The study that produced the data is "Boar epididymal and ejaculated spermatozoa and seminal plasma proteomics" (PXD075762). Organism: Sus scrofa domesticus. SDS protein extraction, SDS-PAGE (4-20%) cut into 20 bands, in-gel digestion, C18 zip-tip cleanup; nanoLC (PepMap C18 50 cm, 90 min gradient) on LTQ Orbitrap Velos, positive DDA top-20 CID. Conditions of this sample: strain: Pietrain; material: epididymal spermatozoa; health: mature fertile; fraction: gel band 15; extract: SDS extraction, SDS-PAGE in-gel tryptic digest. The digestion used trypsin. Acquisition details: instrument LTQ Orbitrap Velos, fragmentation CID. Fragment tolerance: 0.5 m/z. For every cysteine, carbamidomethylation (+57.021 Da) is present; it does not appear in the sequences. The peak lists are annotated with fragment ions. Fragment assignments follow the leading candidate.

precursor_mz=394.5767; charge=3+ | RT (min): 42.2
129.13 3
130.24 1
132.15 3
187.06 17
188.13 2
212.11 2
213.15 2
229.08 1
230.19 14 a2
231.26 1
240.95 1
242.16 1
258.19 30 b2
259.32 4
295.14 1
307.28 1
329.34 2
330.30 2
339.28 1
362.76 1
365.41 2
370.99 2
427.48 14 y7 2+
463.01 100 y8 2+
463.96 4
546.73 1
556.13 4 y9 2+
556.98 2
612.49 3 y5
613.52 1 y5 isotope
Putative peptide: AWAIKPQVLR - 0.99
PTMs: none
Theoretical neutral mass: 1180.7081 Da
Error: +0.2 ppm
Share of listed intensity explained: 74%
Measured neutral mass: 1180.708 Da
Residues the ladder does not order: I4-K5, P6-R10